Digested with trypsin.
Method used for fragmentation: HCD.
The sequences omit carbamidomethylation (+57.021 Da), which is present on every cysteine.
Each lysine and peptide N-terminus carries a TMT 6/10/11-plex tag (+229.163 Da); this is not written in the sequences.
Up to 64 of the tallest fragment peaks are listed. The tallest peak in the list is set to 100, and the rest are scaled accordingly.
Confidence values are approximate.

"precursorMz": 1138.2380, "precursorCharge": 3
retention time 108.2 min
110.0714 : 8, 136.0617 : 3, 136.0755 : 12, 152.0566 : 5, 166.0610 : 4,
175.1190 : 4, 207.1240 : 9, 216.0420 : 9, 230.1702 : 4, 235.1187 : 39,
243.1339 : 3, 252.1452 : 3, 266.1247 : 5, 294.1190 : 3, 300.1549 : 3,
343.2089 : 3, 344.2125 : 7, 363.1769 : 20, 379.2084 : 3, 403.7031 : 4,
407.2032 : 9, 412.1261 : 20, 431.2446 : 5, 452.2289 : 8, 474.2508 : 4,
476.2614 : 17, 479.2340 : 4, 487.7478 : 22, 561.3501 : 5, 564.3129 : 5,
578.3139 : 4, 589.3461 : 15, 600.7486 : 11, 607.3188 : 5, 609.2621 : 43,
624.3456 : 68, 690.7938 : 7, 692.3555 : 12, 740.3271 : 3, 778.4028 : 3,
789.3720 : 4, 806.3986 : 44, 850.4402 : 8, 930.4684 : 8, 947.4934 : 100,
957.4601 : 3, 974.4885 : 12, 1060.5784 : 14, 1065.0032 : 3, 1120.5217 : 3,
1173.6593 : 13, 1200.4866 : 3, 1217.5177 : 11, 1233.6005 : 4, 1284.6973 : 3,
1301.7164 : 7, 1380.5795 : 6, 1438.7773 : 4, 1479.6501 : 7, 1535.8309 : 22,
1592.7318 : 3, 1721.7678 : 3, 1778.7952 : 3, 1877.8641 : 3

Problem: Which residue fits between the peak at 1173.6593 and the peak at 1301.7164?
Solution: Difference 128.0571, in line with glutamine (Q) (residue mass 128.0586).

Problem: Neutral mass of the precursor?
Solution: The value is 3411.692 Da, the product of (m/z − 1.00728) and 3.

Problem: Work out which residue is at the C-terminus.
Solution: That is arginine (R).

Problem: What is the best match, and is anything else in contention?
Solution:
- NSFNNPAY[Phospho]YVLEGVPHQLLPPEPPSPAR (prob. 99%)

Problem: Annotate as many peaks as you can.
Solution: y(1)+ at 175.1190, y(3)+ at 343.2089, y(6)+ at 624.3456, y(8)+ at 850.4402, y(9)+ at 947.4934, y(9)++ at 474.2508, y(10)+ at 1060.5784, y(11)+ at 1173.6593, y(12)+ at 1301.7164, y(13)+ at 1438.7773, y(14)+ at 1535.8309, b(1)+ at 344.2125, b(2)+ at 431.2446, b(3)+ at 578.3139, b(4)+ at 692.3555, b(5)+ at 806.3986, b(7)+ at 974.4885, b(8)+ at 1217.5177, b(9)+ at 1380.5795, b(10)+ at 1479.6501, b(11)+ at 1592.7318, b(12)+ at 1721.7678, b(13)+ at 1778.7952, b(14)+ at 1877.8641, b(17)++ at 1120.5217, b(19)++ at 1233.6005, y(6)-NH3+ at 607.3188, y(9)-NH3+ at 930.4684, y(12)-NH3+ at 1284.6973, b(5)-NH3+ at 789.3720, b(7)-NH3+ at 957.4601, b(8)-NH3+ at 1200.4866, a(5)+ at 778.4028, internal-PH-CO at 207.1240, internal-PH at 235.1187, internal-LE at 243.1339, internal-HQ at 266.1247, internal-LEG at 300.1549, internal-PHQ at 363.1769, internal-HQL at 379.2084, internal-PAY[Phospho] at 412.1261, internal-PHQL at 476.2614, internal-PHQLL at 589.3461, H immonium at 110.0714, Y immonium at 136.0755, Y(ph) immonium at 216.0420, intact tag at 230.1702

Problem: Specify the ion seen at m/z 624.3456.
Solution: At m/z 624.3456 the ion is y(6)+, which denotes the last 6 residues (PPSPAR), charge 1+.